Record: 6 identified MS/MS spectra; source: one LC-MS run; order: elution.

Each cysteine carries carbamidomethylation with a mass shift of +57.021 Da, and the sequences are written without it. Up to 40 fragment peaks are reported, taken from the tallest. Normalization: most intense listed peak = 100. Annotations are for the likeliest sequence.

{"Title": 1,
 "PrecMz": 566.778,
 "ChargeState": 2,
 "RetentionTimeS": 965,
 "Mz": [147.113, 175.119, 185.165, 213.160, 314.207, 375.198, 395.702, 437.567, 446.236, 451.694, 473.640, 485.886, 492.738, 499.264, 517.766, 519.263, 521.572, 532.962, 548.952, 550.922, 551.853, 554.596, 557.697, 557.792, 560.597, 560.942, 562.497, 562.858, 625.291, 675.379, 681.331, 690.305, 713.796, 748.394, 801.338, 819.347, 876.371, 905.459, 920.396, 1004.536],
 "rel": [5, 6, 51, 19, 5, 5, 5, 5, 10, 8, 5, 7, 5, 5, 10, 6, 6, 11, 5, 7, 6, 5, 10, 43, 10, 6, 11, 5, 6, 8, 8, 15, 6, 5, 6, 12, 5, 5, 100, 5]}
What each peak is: y8 920.396, a2 185.165, b2 213.160, y6 690.305, y7 819.347, y4 446.236, y8-H2O^2 451.694, y1 175.119, y7-H2O 801.338, b3 314.207, y3 375.198
Suggested sequence: LVTEDEAAER (99%)
Cleavages seen: 6 of 9
Organism: Toxoplasma gondii
Measured neutral mass: 1131.541 Da
Residues the ladder does not order: L1-V2, D5-E6, A8-E9

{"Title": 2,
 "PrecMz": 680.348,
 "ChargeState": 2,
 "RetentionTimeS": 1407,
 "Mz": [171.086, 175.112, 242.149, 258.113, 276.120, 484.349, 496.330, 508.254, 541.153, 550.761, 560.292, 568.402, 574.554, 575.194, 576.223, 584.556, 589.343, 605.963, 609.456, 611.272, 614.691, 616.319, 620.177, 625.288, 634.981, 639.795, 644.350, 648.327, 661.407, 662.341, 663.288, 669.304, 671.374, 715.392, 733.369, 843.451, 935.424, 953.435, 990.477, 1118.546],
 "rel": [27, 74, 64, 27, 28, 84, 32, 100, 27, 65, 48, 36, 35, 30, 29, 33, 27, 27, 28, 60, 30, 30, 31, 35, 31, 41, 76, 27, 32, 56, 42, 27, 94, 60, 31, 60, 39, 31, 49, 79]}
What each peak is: y9 1118.546, y5 644.350, b2 242.149, y7 843.451, y6 715.392, y8 990.477
Suggested sequence: LQQM[Oxidation]QACPVLR (99%)
Cleavages seen: 5 of 10
Organism: Toxoplasma gondii
Measured neutral mass: 1358.681 Da
Residues the ladder does not order: L1-Q2, C7-R11

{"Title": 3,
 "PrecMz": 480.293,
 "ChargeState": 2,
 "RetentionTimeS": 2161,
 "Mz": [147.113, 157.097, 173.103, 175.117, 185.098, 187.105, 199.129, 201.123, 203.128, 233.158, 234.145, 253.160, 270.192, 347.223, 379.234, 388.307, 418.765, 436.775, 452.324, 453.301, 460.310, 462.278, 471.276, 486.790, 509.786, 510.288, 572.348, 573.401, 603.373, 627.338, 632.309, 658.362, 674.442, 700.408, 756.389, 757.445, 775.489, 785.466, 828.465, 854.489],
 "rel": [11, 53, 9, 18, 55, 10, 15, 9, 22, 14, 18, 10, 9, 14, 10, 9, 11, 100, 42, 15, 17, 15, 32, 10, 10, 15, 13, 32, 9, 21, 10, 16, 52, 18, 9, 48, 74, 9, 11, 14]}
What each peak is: y8^2 436.775, y7 775.489, a2 157.097, y6 674.442, y5 573.401, y2 234.145, y4 460.310, y3 347.223, y1 147.113, internal LS 201.123
Suggested sequence: SPTTLLLSK (99%)
Cleavages seen: 8 of 8
Organism: Toxoplasma gondii
Measured neutral mass: 958.571 Da
Residues the ladder does not order: none

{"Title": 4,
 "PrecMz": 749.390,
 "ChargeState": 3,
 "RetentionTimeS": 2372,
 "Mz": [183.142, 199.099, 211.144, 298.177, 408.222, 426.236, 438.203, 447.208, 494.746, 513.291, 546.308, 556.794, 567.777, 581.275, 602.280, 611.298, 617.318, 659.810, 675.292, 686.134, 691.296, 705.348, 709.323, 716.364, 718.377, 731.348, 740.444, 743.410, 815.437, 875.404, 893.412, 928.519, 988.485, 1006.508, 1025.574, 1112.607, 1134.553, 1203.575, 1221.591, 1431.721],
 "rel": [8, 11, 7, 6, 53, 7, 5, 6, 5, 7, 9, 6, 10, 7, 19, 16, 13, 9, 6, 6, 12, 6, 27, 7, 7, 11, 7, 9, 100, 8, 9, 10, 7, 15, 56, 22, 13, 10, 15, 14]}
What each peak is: y8 815.437, y10 1025.574, y8^2 408.222, b7 709.323, y11 1112.607, b12^2 611.298, b12 1221.591, b14 1431.721, b11 1134.553, b11^2 567.777, y9 928.519, b12-H2O 1203.575, b9 893.412, b9-H2O 875.404, y7 718.377, b10-H2O 988.485, internal PL 211.144, internal QPSL 426.236, y10^2 513.291, b6 581.275, b14^2 716.364, internal PSL 298.177, b9^2 447.208, b9-H2O^2 438.203, b10-H2O^2 494.746
Suggested sequence: EGSVHAQPSLQSPLPTAGTVNR (90%)
Cleavages seen: 8 of 21
Organism: Toxoplasma gondii
Measured neutral mass: 2245.148 Da
Residues the ladder does not order: E1-A6, P8-S9, L10-Q11, T16-R22

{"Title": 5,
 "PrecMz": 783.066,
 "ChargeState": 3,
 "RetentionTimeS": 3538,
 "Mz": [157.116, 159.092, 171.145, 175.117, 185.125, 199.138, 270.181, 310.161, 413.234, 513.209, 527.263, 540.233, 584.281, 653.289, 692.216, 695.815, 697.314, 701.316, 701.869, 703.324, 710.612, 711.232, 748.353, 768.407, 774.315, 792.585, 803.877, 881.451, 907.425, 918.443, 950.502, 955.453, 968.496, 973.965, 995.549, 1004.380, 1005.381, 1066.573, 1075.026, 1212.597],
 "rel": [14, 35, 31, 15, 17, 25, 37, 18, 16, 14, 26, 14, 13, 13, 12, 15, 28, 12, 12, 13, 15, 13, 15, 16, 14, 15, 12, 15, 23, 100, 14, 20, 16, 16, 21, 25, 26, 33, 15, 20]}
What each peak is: y17^2 918.443, b3 270.181, imm W 159.092, y10 1066.573, y4 527.263, y9 995.549, y7 768.407, y18-H2O^2 973.965, y1 175.117, y20^2 1075.026
Suggested sequence: VVALEPQDGDAWANLAAVHSQR (90%)
Cleavages seen: 8 of 21
Organism: Toxoplasma gondii
Measured neutral mass: 2346.176 Da
Residues the ladder does not order: L4-E5, P6-W12, N14-L15, A16-V18, H19-Q21

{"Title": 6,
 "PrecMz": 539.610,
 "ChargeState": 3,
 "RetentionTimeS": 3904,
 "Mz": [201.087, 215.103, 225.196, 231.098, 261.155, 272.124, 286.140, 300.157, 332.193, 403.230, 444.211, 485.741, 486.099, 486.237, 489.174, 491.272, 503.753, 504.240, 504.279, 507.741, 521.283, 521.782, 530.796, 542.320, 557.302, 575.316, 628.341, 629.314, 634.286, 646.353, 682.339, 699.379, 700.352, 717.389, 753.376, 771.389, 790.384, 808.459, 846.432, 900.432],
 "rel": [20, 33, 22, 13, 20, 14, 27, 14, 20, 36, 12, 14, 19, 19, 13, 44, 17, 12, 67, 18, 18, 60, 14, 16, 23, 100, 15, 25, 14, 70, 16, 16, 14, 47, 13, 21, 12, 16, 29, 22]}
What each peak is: y7 575.316, y8 646.353, y6 504.279, y9 717.389, y5 403.230, b2 215.103, y10 846.432, b3 286.140, b6 629.314, y7-H2O 557.302, b9 900.432, b8 771.389, internal EA 201.087, y4 332.193, y3 261.155, b7-H2O 682.339, y9-H2O 699.379, y8-H2O 628.341, internal DAL 300.157, b7 700.352, internal EAA 272.124, internal TE 231.098, b8-H2O 753.376
Suggested sequence: VDALTEAAEAAATAAGGK (99%)
Cleavages seen: 12 of 17
Organism: Toxoplasma gondii
Measured neutral mass: 1615.808 Da
Residues the ladder does not order: V1-D2, L4-E6, G16-K18

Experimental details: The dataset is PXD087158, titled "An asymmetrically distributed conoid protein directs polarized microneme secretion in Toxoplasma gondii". Sample from Toxoplasma gondii ME49. Proximity-labelling proteomics in Toxoplasma gondii to map protein neighbourhoods of the inner conoid. CF5-TurboID samples were compared with cytosolic TurboID controls, and N- and C-terminal ICAT TurboID fusions were compared with matching controls, with two to three biological replicates each. Sample details: extract: streptavidin enrichment of biotinylated proteins, in-gel tryptic digest. Cleaved with trypsin.